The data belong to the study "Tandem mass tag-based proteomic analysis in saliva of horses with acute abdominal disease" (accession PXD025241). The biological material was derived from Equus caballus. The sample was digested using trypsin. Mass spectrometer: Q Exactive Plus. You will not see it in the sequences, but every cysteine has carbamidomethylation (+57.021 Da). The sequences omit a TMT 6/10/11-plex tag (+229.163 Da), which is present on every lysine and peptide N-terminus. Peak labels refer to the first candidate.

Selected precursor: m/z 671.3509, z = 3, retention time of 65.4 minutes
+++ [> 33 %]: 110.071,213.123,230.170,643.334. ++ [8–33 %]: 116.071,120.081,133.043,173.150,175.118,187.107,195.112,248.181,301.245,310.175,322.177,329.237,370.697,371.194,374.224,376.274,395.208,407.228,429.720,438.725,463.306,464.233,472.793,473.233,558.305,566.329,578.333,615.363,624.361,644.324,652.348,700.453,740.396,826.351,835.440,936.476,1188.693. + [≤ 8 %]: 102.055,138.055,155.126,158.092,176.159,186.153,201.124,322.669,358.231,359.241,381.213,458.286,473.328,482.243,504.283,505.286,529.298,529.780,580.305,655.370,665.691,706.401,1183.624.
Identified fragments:
230.170 tag ion
110.071 Imm-H
652.348 b4
376.274 y1
463.306 y2
473.233 b7-H2O 2+
438.725 b6 2+
395.208 b5 2+
936.476 y6
120.081 Imm-F
429.720 b6-H2O 2+
578.333 y3
835.440 y5
482.243 b7 2+
102.055 Imm-E
505.286 b3
529.780 b8-H2O 2+
706.401 y4
580.305 b9-H2O 2+
Best match: TSSFHSSLTEQDSK
Conf.: 0.99
Mods: only the fixed ones
Precursor error: +2.2 ppm
Explained intensity: 40%
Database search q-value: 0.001
Precursor neutral mass: 2011.031 Da